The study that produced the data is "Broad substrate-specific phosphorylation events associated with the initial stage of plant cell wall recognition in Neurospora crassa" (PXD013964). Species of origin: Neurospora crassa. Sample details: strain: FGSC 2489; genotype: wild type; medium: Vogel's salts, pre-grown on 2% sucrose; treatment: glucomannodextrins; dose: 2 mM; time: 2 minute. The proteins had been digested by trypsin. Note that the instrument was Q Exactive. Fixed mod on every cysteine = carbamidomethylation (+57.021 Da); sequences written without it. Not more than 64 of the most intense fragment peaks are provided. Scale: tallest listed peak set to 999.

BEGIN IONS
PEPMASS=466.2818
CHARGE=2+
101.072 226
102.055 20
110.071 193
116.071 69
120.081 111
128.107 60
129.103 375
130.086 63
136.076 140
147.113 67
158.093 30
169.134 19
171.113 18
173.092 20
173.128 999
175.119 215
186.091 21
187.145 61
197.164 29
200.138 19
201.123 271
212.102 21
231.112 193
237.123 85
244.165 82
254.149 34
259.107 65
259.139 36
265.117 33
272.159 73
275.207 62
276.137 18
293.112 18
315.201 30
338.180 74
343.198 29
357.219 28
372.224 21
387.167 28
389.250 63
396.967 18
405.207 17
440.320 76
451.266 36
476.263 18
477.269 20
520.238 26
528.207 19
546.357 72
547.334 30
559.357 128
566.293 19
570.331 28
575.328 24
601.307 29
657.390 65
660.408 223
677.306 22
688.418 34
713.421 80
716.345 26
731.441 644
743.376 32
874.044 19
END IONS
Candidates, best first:
  TVATGIITR, probability 0.99
Mods: none
Monoisotopic mass: 930.5498 Da
Error: -0.8 ppm
Intensity explained: 51%
Bond coverage: 5 of 8
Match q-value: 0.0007
Protein match: Elongation factor Tu (NCU03737, Q1K7X3)
Protein positions: 426-434
Neutral mass: 930.549 Da
Fragment ions:
175.12	y1
389.25	y3
559.36	y5
660.41	y6
731.44	y7
201.12	b2
272.16	b3
158.09	y1-NH3
259.14	y2-NH3
372.22	y3-NH3
357.22	y7-H2O^2
254.15	b3-H2O
173.13	a2
244.17	a3
171.11	int VA
173.09	int AT
343.20	int ATGI